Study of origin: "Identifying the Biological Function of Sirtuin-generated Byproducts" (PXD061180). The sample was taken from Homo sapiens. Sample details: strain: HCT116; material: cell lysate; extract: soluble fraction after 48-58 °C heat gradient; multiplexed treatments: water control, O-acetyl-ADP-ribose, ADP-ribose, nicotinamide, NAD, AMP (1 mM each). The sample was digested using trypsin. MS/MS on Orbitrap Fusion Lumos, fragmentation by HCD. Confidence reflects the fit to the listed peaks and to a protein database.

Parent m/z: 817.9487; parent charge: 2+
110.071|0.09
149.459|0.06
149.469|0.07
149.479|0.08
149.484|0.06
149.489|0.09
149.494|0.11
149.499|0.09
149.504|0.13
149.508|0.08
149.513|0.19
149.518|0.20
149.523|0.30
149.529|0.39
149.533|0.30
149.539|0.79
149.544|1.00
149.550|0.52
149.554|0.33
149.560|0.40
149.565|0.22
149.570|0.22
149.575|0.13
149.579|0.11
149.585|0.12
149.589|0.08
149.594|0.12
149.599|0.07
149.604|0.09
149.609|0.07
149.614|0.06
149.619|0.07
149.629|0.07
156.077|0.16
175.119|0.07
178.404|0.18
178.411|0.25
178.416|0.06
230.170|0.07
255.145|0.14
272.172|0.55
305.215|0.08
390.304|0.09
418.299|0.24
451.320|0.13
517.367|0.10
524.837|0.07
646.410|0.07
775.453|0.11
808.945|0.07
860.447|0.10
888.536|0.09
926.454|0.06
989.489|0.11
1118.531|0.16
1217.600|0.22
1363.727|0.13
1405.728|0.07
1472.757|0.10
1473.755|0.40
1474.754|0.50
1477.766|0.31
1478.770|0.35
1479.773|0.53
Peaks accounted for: 175.119 [y1] | 255.145 [y2-NH3] | 272.172 [y2] | 305.215 [cleaved tag] | 390.304 [a1] | 418.299 [b1] | 517.367 [b2] | 646.410 [b3] | 775.453 [b4] | 808.945 [parent-H2O²⁺] | 860.447 [y8] | 888.536 [b5] | 989.489 [y9] | 1118.531 [y10] | 1217.600 [y11] | 1363.727 [b10]
Interpretation: [TMTpro]-LVEELTTSGEPR
Reliability: 99%
Formula: C64[13C]7H120N16[15N]2O25; Precursor error: -1.2 ppm; Matched intensity: 19%; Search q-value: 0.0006; Observed mass: 1633.883 Da; Order not fixed by the main ion series: T6-E10